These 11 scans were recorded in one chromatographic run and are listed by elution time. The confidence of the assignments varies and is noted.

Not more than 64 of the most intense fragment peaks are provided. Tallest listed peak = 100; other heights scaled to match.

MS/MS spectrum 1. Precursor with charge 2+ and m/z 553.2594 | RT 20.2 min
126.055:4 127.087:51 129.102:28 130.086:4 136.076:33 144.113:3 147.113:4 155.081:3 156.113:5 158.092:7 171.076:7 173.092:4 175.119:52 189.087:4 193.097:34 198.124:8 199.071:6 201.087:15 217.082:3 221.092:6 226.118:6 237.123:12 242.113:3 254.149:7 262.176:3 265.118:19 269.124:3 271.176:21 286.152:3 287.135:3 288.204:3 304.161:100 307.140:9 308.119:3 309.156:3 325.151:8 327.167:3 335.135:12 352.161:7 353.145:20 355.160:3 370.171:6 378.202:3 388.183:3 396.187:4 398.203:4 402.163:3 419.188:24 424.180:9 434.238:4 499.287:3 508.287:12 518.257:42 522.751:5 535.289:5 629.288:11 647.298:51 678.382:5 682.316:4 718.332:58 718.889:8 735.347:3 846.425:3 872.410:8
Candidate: ESK[Carbamyl]AEVDER
Confidence: fairly high
Precursor error: -0.4 ppm | Taxon: Salpingoeca rosetta | Stretches of unproven order: E1-S2
Identified fragments:
126.055 4 ?
127.087 51 ?
129.102 28 ?
130.086 4 ?
136.076 33 ?
144.113 3 ?
147.113 4 ?
155.081 3 ?
156.113 5 ?
158.092 7 y1-NH3
171.076 7 ?
173.092 4 internal AE-CO
175.119 52 y1
189.087 4 a2
193.097 34 ?
198.124 8 ?
199.071 6 b2-H2O
201.087 15 internal AE
217.082 3 b2
221.092 6 ?
226.118 6 ?
237.123 12 ?
242.113 3 ?
254.149 7 ?
262.176 3 ?
265.118 19 ?
269.124 3 ?
271.176 21 ?
286.152 3 y2-H2O
287.135 3 y2-NH3
288.204 3 ?
304.161 100 y2
307.140 9 ?
308.119 3 ?
309.156 3 ?
325.151 8 ?
327.167 3 ?
335.135 12 ?
352.161 7 ?
353.145 20 ?
355.160 3 ?
370.171 6 b3-H2O
378.202 3 ?
388.183 3 b3
396.187 4 ?
398.203 4 ?
402.163 3 y3-NH3
419.188 24 y3
424.180 9 ?
434.238 4 ?
499.287 3 ?
508.287 12 ?
518.257 42 y4
522.751 5 ?
535.289 5 ?
629.288 11 y5-H2O
647.298 51 y5
678.382 5 ?
682.316 4 ?
718.332 58 y6
718.889 8 ?
735.347 3 ?
846.425 3 ?
872.410 8 y7-NH3

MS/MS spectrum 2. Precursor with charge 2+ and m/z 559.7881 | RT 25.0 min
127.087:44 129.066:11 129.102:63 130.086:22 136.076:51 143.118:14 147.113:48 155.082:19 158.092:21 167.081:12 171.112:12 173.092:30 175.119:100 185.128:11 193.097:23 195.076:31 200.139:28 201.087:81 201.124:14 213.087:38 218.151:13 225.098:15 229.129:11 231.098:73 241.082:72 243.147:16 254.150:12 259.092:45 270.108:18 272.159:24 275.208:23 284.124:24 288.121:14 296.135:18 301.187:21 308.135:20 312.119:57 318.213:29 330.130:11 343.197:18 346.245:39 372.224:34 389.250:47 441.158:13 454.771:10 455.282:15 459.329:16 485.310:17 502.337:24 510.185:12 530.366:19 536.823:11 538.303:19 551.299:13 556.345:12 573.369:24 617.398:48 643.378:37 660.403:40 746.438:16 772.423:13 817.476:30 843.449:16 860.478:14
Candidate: EEAESAIAK[Carbamyl]K
Confidence: fairly high
Precursor error: +0.1 ppm | Stretches of unproven order: none
Identified fragments:
127.087 44 ?
129.066 11 ?
129.102 63 y1-H2O
130.086 22 y1-NH3
136.076 51 ?
143.118 14 ?
147.113 48 y1
155.082 19 ?
158.092 21 ?
167.081 12 ?
171.112 12 ?
173.092 30 ?
175.119 100 ?
185.128 11 ?
193.097 23 ?
195.076 31 ?
200.139 28 ?
201.087 81 ?
201.124 14 ?
213.087 38 ?
218.151 13 ?
225.098 15 ?
229.129 11 ?
231.098 73 a2
241.082 72 b2-H2O
243.147 16 ?
254.150 12 internal SAI-H2O
259.092 45 b2
270.108 18 internal AES-H2O
272.159 24 internal SAI
275.208 23 ?
284.124 24 ?
288.121 14 internal AES
296.135 18 ?
301.187 21 y2-NH3
308.135 20 ?
312.119 57 b3-H2O
318.213 29 y2
330.130 11 b3
343.197 18 internal SAIA
346.245 39 ?
372.224 34 y3-NH3
389.250 47 y3
441.158 13 b4-H2O
454.771 10 ?
455.282 15 ?
459.329 16 ?
485.310 17 y4-NH3
502.337 24 y4
510.185 12 ?
530.366 19 ?
536.823 11 ?
538.303 19 ?
551.299 13 ?
556.345 12 y5-NH3
573.369 24 y5
617.398 48 ?
643.378 37 y6-NH3
660.403 40 y6
746.438 16 ?
772.423 13 y7-NH3
817.476 30 ?
843.449 16 y8-NH3
860.478 14 y8

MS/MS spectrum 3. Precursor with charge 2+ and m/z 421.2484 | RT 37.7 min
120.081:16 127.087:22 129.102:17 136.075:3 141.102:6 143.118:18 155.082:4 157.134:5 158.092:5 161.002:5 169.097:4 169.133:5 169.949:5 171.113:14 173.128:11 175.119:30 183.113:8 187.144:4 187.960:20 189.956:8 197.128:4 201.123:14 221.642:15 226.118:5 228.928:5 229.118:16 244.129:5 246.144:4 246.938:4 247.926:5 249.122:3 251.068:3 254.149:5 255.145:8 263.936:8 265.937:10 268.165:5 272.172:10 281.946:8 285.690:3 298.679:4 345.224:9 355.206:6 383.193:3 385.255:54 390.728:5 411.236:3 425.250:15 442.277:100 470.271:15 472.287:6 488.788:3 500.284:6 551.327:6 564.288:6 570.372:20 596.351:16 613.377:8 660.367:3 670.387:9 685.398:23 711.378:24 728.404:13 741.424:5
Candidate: IDK[Carbamyl]PGLR
Confidence: fairly high
Precursor error: +0.6 ppm | Taxon: Salpingoeca rosetta | Stretches of unproven order: G5-L6
Identified fragments:
120.081 16 ?
127.087 22 ?
129.102 17 ?
136.075 3 ?
141.102 6 ?
143.118 18 ?
155.082 4 ?
157.134 5 ?
158.092 5 y1-NH3
161.002 5 ?
169.097 4 ?
169.133 5 ?
169.949 5 ?
171.113 14 ?
173.128 11 ?
175.119 30 y1
183.113 8 ?
187.144 4 ?
187.960 20 ?
189.956 8 ?
197.128 4 ?
201.123 14 a2
221.642 15 y4²⁺
226.118 5 ?
228.928 5 ?
229.118 16 b2
244.129 5 ?
246.144 4 ?
246.938 4 ?
247.926 5 ?
249.122 3 ?
251.068 3 ?
254.149 5 ?
255.145 8 ?
263.936 8 ?
265.937 10 ?
268.165 5 internal PGL
272.172 10 ?
281.946 8 ?
285.690 3 ?
298.679 4 y5-NH3²⁺
345.224 9 y3
355.206 6 ?
383.193 3 b3-NH3
385.255 54 ?
390.728 5 ?
411.236 3 ?
425.250 15 y4-NH3
442.277 100 y4
470.271 15 ?
472.287 6 ?
488.788 3 ?
500.284 6 ?
551.327 6 ?
564.288 6 ?
570.372 20 ?
596.351 16 y5-NH3
613.377 8 y5
660.367 3 ?
670.387 9 ?
685.398 23 ?
711.378 24 y6-NH3
728.404 13 y6
741.424 5 ?

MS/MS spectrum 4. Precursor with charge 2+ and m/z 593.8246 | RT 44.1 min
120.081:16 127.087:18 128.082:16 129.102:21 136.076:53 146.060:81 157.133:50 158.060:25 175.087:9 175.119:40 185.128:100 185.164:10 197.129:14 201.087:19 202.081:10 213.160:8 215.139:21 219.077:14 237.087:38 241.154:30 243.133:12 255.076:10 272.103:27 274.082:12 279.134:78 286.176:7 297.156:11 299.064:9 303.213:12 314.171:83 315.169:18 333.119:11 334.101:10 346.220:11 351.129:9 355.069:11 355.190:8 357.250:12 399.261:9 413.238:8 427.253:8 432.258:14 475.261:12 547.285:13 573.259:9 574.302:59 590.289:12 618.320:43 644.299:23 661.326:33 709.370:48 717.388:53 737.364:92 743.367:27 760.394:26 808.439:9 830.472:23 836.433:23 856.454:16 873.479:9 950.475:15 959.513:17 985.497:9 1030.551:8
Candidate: LAEIVADEK[Carbamyl]R
Confidence: fairly high
Precursor error: -0.6 ppm | Taxon: Salpingoeca rosetta | Stretches of unproven order: L1-A2
Identified fragments:
120.081 16 ?
127.087 18 ?
128.082 16 ?
129.102 21 ?
136.076 53 ?
146.060 81 ?
157.133 50 a2
158.060 25 ?
175.087 9 ?
175.119 40 y1
185.128 100 b2
185.164 10 ?
197.129 14 ?
201.087 19 ?
202.081 10 ?
213.160 8 ?
215.139 21 ?
219.077 14 ?
237.087 38 ?
241.154 30 ?
243.133 12 ?
255.076 10 ?
272.103 27 ?
274.082 12 ?
279.134 78 ?
286.176 7 a3
297.156 11 ?
299.064 9 ?
303.213 12 ?
314.171 83 b3
315.169 18 ?
333.119 11 ?
334.101 10 ?
346.220 11 y2
351.129 9 ?
355.069 11 ?
355.190 8 ?
357.250 12 ?
399.261 9 a4
413.238 8 internal AEIV
427.253 8 b4
432.258 14 ?
475.261 12 y3
547.285 13 ?
573.259 9 y4-NH3
574.302 59 ?
590.289 12 y4
618.320 43 ?
644.299 23 y5-NH3
661.326 33 y5
709.370 48 ?
717.388 53 ?
737.364 92 ?
743.367 27 y6-NH3
760.394 26 y6
808.439 9 ?
830.472 23 ?
836.433 23 ?
856.454 16 y7-NH3
873.479 9 y7
950.475 15 ?
959.513 17 ?
985.497 9 y8-NH3
1030.551 8 ?

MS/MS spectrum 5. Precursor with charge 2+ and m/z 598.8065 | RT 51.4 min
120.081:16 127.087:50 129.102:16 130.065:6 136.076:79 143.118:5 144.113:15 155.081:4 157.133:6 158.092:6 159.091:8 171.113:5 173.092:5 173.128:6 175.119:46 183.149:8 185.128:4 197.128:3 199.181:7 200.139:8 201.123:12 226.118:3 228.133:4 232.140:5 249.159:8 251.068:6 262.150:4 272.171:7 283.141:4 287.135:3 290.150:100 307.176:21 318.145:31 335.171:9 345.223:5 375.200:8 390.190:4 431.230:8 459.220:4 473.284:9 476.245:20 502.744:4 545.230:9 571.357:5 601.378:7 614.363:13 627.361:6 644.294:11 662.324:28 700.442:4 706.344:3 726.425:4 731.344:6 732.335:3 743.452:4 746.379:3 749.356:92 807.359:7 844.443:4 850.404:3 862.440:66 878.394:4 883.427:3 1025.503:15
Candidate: K[Carbamyl]YISWTAER
Confidence: medium
Other contenders: [Carbamyl]-KYISWTAER [very low]
The fragments leave the site open.
Taxon: Salpingoeca rosetta
Identified fragments, assuming the first:
120.081 16 ?
127.087 50 ?
129.102 16 ?
130.065 6 ?
136.076 79 immonium Y
143.118 5 ?
144.113 15 a1
155.081 4 internal TA-H2O
157.133 6 ?
158.092 6 y1-NH3
159.091 8 immonium W
171.113 5 ?
173.092 5 internal TA
173.128 6 internal IS-CO
175.119 46 y1
183.149 8 ?
185.128 4 ?
197.128 3 ?
199.181 7 ?
200.139 8 ?
201.123 12 internal IS
226.118 3 ?
228.133 4 ?
232.140 5 ?
249.159 8 ?
251.068 6 ?
262.150 4 ?
272.171 7 ?
283.141 4 ?
287.135 3 y2-NH3
290.150 100 ?
307.176 21 a2
318.145 31 b2-NH3
335.171 9 b2
345.223 5 ?
375.200 8 y3
390.190 4 ?
431.230 8 b3-NH3
459.220 4 y4-NH3
473.284 9 ?
476.245 20 y4
502.744 4 b8-H2O²⁺
545.230 9 ?
571.357 5 ?
601.378 7 ?
614.363 13 ?
627.361 6 ?
644.294 11 ?
662.324 28 y5
700.442 4 ?
706.344 3 ?
726.425 4 ?
731.344 6 y6-H2O
732.335 3 y6-NH3
743.452 4 ?
746.379 3 ?
749.356 92 y6
807.359 7 ?
844.443 4 ?
850.404 3 ?
862.440 66 y7
878.394 4 ?
883.427 3 ?
1025.503 15 y8

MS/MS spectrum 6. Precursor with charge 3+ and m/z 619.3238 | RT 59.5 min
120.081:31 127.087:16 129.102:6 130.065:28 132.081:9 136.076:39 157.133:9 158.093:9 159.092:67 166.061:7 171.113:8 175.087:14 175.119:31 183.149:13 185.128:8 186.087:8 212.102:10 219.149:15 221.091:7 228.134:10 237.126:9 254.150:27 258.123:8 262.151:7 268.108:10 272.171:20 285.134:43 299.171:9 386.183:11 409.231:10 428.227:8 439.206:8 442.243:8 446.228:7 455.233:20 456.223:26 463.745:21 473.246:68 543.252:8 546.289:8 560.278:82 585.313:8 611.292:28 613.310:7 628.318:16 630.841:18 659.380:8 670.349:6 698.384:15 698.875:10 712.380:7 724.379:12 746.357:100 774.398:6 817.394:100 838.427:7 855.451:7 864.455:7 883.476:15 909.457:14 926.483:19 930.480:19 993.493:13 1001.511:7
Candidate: FHTAK[Carbamyl]INALAWSPNSR
Confidence: fairly high
Precursor error: +0.4 ppm | Taxon: Salpingoeca rosetta | Stretches of unproven order: F1-H2, A4-K5, I6-N7, P13-N14
Identified fragments:
120.081 31 immonium F
127.087 16 ?
129.102 6 ?
130.065 28 ?
132.081 9 ?
136.076 39 ?
157.133 9 internal AL-CO
158.093 9 y1-NH3
159.092 67 immonium W
166.061 7 ?
171.113 8 ?
175.087 14 ?
175.119 31 y1
183.149 13 ?
185.128 8 internal AL
186.087 8 internal NA
212.102 10 internal PN
219.149 15 ?
221.091 7 ?
228.134 10 internal IN
237.126 9 y4²⁺
254.150 27 ?
258.123 8 internal AW
262.151 7 y2
268.108 10 ?
272.171 20 ?
285.134 43 b2
299.171 9 internal INA
386.183 11 b3
409.231 10 ?
428.227 8 b7²⁺
439.206 8 b4-H2O
442.243 8 internal ALAW
446.228 7 ?
455.233 20 y4-H2O
456.223 26 y4-NH3
463.745 21 b8²⁺
473.246 68 y4
543.252 8 y5-NH3
546.289 8 ?
560.278 82 y5
585.313 8 ?
611.292 28 b5-NH3
613.310 7 ?
628.318 16 b5
630.841 18 ?
659.380 8 ?
670.349 6 ?
698.384 15 ?
698.875 10 ?
712.380 7 ?
724.379 12 b6-NH3
746.357 100 y6
774.398 6 ?
817.394 100 y7
838.427 7 b7-NH3
855.451 7 b7
864.455 7 ?
883.476 15 ?
909.457 14 b8-NH3
926.483 19 b8
930.480 19 y8
993.493 13 ?
1001.511 7 y9

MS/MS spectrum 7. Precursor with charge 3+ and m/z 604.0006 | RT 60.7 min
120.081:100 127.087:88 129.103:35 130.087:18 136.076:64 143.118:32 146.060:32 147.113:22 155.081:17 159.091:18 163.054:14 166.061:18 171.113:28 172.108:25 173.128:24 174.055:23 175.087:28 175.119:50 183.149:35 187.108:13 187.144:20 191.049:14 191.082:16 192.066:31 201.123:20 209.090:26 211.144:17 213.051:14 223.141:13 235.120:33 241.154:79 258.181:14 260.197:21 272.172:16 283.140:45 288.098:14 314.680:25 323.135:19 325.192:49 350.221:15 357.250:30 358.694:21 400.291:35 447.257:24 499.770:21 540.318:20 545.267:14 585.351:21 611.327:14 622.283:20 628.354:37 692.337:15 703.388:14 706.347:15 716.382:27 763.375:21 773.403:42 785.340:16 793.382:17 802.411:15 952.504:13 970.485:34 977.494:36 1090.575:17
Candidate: K[Carbamyl]QVLHALGFGPTEELK
Confidence: medium
Other contenders: [Carbamyl]-KQVLHALGFGPTEELK [very low]
The fragments leave the site open.
Taxon: Salpingoeca rosetta
Identified fragments, assuming the first:
120.081 100 immonium F
127.087 88 ?
129.103 35 y1-H2O
130.087 18 y1-NH3
136.076 64 ?
143.118 32 ?
146.060 32 ?
147.113 22 y1
155.081 17 ?
159.091 18 ?
163.054 14 ?
166.061 18 ?
171.113 28 ?
172.108 25 ?
173.128 24 ?
174.055 23 ?
175.087 28 ?
175.119 50 ?
183.149 35 ?
187.108 13 ?
187.144 20 ?
191.049 14 ?
191.082 16 ?
192.066 31 ?
201.123 20 ?
209.090 26 ?
211.144 17 ?
213.051 14 ?
223.141 13 ?
235.120 33 ?
241.154 79 ?
258.181 14 ?
260.197 21 y2
272.172 16 a2
283.140 45 b2-NH3
288.098 14 ?
314.680 25 ?
323.135 19 ?
325.192 49 b5²⁺
350.221 15 ?
357.250 30 ?
358.694 21 y6²⁺
400.291 35 ?
447.257 24 ?
499.770 21 ?
540.318 20 ?
545.267 14 ?
585.351 21 ?
611.327 14 ?
622.283 20 ?
628.354 37 ?
692.337 15 ?
703.388 14 b6-NH3
706.347 15 ?
716.382 27 y6
763.375 21 ?
773.403 42 y7
785.340 16 ?
793.382 17 ?
802.411 15 ?
952.504 13 ?
970.485 34 ?
977.494 36 y9
1090.575 17 y10

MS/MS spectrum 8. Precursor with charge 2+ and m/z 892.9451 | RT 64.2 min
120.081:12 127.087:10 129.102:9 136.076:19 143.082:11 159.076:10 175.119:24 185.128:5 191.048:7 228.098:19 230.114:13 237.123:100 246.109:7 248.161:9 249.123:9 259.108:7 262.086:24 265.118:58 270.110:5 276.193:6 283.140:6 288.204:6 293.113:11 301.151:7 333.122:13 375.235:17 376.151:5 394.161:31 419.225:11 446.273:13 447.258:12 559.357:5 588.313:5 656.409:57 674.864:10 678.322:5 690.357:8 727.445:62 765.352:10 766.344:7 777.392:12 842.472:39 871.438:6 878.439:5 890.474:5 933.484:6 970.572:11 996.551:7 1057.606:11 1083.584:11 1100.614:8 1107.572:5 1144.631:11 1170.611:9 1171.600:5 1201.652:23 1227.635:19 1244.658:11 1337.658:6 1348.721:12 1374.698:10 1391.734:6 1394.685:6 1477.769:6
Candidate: no confident match

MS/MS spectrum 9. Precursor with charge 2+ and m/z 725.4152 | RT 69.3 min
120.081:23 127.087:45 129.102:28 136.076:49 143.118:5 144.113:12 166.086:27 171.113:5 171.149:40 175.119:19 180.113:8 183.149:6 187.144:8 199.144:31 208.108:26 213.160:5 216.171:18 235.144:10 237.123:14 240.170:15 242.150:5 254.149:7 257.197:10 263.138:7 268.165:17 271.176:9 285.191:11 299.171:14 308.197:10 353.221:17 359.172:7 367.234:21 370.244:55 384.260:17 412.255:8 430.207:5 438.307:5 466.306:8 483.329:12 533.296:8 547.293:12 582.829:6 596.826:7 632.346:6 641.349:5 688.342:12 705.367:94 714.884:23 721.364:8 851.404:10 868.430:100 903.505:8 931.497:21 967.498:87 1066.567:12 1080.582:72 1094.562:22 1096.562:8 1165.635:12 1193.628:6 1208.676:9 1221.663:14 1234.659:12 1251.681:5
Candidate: VVK[Carbamyl]LVYPFNATR
Confidence: fairly high
Precursor error: +1.3 ppm | Taxon: Salpingoeca rosetta | Stretches of unproven order: P7-T11
Identified fragments:
120.081 23 immonium F
127.087 45 ?
129.102 28 ?
136.076 49 immonium Y
143.118 5 ?
144.113 12 ?
166.086 27 ?
171.113 5 ?
171.149 40 a2
175.119 19 y1
180.113 8 ?
183.149 6 ?
187.144 8 ?
199.144 31 b2
208.108 26 ?
213.160 5 internal LV
216.171 18 ?
235.144 10 internal VY-CO
237.123 14 ?
240.170 15 ?
242.150 5 ?
254.149 7 ?
257.197 10 internal K[Carbamyl]L-CO
263.138 7 internal VY
268.165 17 ?
271.176 9 internal VK[Carbamyl]
285.191 11 internal K[Carbamyl]L
299.171 14 ?
308.197 10 ?
353.221 17 b3-NH3
359.172 7 internal PFN
367.234 21 ?
370.244 55 b3
384.260 17 internal VK[Carbamyl]L
412.255 8 ?
430.207 5 internal PFNA
438.307 5 ?
466.306 8 b4-NH3
483.329 12 b4
533.296 8 ?
547.293 12 ?
582.829 6 ?
596.826 7 ?
632.346 6 ?
641.349 5 ?
688.342 12 y6-NH3
705.367 94 y6
714.884 23 ?
721.364 8 ?
851.404 10 y7-NH3
868.430 100 y7
903.505 8 ?
931.497 21 ?
967.498 87 y8
1066.567 12 ?
1080.582 72 y9
1094.562 22 ?
1096.562 8 ?
1165.635 12 ?
1193.628 6 ?
1208.676 9 ?
1221.663 14 ?
1234.659 12 y10-NH3
1251.681 5 y10

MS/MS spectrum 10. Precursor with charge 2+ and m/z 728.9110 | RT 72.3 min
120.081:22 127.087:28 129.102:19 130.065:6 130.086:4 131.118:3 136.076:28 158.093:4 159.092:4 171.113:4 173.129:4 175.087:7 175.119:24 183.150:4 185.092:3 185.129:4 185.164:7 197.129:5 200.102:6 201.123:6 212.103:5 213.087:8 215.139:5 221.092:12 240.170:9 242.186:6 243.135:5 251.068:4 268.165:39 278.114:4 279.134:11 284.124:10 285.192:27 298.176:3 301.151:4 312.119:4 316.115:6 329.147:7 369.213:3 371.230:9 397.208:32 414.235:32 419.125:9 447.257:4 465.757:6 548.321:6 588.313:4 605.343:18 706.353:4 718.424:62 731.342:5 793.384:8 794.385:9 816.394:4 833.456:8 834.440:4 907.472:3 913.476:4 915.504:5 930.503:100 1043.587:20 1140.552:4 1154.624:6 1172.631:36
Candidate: LK[Carbamyl]ELPDIGPLYR
Confidence: fairly high
Precursor error: -0.8 ppm | Taxon: Salpingoeca rosetta | Stretches of unproven order: L1-K2, P9-Y11
Identified fragments:
120.081 22 ?
127.087 28 ?
129.102 19 ?
130.065 6 ?
130.086 4 ?
131.118 3 ?
136.076 28 immonium Y
158.093 4 y1-NH3
159.092 4 ?
171.113 4 internal IG
173.129 4 ?
175.087 7 ?
175.119 24 y1
183.150 4 ?
185.092 3 internal PD-CO
185.129 4 ?
185.164 7 ?
197.129 5 ?
200.102 6 ?
201.123 6 ?
212.103 5 ?
213.087 8 internal PD
215.139 5 internal EL-CO
221.092 12 ?
240.170 9 ?
242.186 6 ?
243.135 5 internal EL
251.068 4 ?
268.165 39 b2-NH3
278.114 4 ?
279.134 11 ?
284.124 10 ?
285.192 27 b2
298.176 3 ?
301.151 4 internal K[Carbamyl]E
312.119 4 ?
316.115 6 ?
329.147 7 ?
369.213 3 ?
371.230 9 ?
397.208 32 b3-NH3
414.235 32 b3
419.125 9 ?
447.257 4 ?
465.757 6 y8²⁺
548.321 6 y4
588.313 4 y5-NH3
605.343 18 y5
706.353 4 ?
718.424 62 y6
731.342 5 ?
793.384 8 ?
794.385 9 ?
816.394 4 ?
833.456 8 y7
834.440 4 ?
907.472 3 ?
913.476 4 y8-NH3
915.504 5 ?
930.503 100 y8
1043.587 20 y9
1140.552 4 ?
1154.624 6 y10-H2O
1172.631 36 y10

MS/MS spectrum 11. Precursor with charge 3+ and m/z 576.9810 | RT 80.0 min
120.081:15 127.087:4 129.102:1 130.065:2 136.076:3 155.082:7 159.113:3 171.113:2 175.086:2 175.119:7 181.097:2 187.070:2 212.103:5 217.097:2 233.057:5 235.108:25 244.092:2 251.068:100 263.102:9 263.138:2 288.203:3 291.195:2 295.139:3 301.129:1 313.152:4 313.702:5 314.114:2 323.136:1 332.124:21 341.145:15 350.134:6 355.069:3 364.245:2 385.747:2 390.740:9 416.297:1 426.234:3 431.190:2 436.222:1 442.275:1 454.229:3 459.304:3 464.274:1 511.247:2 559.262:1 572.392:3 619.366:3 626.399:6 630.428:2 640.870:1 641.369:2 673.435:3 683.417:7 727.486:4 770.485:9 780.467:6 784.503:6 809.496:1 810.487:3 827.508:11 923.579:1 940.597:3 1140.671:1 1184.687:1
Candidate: DFSVPGGELGPTLK[Carbamyl]LR
Confidence: fairly high
Precursor error: +0.3 ppm | Taxon: Salpingoeca rosetta | Stretches of unproven order: D1-F2, P5-E8
Identified fragments:
120.081 15 immonium F
127.087 4 ?
129.102 1 ?
130.065 2 ?
136.076 3 ?
155.082 7 ?
159.113 3 ?
171.113 2 ?
175.086 2 ?
175.119 7 y1
181.097 2 ?
187.070 2 ?
212.103 5 internal PGG
217.097 2 ?
233.057 5 ?
235.108 25 a2
244.092 2 internal GGE
251.068 100 ?
263.102 9 b2
263.138 2 ?
288.203 3 y2
291.195 2 ?
295.139 3 ?
301.129 1 ?
313.152 4 ?
313.702 5 ?
314.114 2 ?
323.136 1 ?
332.124 21 b3-H2O
341.145 15 internal PGGE
350.134 6 b3
355.069 3 ?
364.245 2 ?
385.747 2 y6²⁺
390.740 9 ?
416.297 1 ?
426.234 3 ?
431.190 2 b4-H2O
436.222 1 ?
442.275 1 y3-NH3
454.229 3 internal PGGEL
459.304 3 y3
464.274 1 ?
511.247 2 internal PGGELG
559.262 1 ?
572.392 3 y4
619.366 3 ?
626.399 6 ?
630.428 2 ?
640.870 1 y12²⁺
641.369 2 y12²⁺ 13C
673.435 3 y5
683.417 7 ?
727.486 4 ?
770.485 9 y6
780.467 6 ?
784.503 6 ?
809.496 1 y7-H2O
810.487 3 y7-NH3
827.508 11 y7
923.579 1 ?
940.597 3 y8
1140.671 1 ?
1184.687 1 ?

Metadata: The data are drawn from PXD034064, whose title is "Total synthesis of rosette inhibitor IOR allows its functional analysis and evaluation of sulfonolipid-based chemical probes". Proteolysis: trypsin.